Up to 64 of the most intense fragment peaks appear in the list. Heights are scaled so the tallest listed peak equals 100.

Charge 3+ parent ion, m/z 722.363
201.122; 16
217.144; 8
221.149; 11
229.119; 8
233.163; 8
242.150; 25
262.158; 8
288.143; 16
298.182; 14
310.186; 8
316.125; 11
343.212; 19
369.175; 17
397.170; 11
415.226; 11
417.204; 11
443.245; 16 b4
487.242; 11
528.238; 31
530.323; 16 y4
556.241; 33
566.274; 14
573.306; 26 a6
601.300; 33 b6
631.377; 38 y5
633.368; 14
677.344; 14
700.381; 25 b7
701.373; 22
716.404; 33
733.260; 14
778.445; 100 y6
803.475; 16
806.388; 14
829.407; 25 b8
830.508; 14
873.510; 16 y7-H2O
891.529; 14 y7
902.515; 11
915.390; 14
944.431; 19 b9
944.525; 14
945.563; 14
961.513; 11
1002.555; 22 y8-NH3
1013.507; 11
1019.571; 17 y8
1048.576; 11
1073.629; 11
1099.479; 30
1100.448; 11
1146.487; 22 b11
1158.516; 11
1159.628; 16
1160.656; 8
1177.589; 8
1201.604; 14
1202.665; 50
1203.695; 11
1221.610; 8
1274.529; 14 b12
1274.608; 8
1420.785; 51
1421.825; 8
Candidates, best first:
#1 RSAQSAVEDSDQIFTELIR - 99%
Explained intensity: 35%
Cleavages seen: 10 of 18
Neutral mass: 2164.067 Da
Stretches of unproven order: R1-Q4, S5-A6, S10-D11, E16-R19

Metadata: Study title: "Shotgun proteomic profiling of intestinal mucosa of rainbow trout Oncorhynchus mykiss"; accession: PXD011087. The sample originates from Oncorhynchus mykiss. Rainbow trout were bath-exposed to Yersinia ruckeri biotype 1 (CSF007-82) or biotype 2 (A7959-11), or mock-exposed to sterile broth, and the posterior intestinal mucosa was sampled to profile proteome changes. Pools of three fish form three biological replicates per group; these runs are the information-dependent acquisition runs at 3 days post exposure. Sample details: material: posterior intestinal mucosa; treatment: Yersinia ruckeri biotype 2 (A7959-11) bath exposure; time: 3 days post exposure; extract: FASP tryptic digest. Enzymatic digestion was performed using trypsin. Measured on TripleTOF 5600.